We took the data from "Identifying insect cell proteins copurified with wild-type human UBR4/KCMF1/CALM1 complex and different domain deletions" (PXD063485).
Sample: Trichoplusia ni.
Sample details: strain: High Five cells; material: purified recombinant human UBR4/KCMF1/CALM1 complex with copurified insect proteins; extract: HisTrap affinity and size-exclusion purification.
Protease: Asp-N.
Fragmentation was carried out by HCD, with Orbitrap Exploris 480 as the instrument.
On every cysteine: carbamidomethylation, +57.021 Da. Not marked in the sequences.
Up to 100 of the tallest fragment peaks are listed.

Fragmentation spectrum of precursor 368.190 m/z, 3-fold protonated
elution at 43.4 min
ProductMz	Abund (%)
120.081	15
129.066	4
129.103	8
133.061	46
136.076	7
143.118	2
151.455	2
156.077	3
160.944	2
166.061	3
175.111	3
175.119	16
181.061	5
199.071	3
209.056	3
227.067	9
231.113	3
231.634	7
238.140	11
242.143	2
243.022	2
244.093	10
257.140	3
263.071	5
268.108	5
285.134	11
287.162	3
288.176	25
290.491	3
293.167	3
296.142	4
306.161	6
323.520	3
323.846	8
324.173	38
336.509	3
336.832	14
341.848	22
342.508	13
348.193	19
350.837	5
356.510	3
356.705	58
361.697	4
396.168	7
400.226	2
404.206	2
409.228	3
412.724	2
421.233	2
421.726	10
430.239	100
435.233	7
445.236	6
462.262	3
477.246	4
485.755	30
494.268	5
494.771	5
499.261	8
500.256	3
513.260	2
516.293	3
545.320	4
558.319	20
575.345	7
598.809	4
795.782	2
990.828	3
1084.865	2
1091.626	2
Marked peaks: y1+ at 175.12; y2+ at 306.16; y3+ at 462.26; y3++ at 231.63; y4+ at 575.35; y4++ at 288.18; y5++ at 356.71; y5+++ at 238.14; y6++ at 430.24; y6+++ at 287.16; y7++ at 494.27; b2+ at 244.09; y3-NH3+ at 445.24; y4-NH3+ at 558.32; y5-NH3++ at 348.19; y6-NH3++ at 421.73; y7-NH3++ at 485.76; b2-NH3+ at 227.07; internal-FH-CO at 257.14; internal-FH at 285.13; Imm-F at 120.08; y7++ iso1 at 494.77
Candidates:
1. DQFHIRMR: 0.99
PTMs: none; Molecular formula: C47H75N17O12S; Theoretical neutral mass: 1101.5502 Da; Cleavages seen: 7 of 7; Termini: one end was not made by the enzyme; Order not fixed by the main ion series: none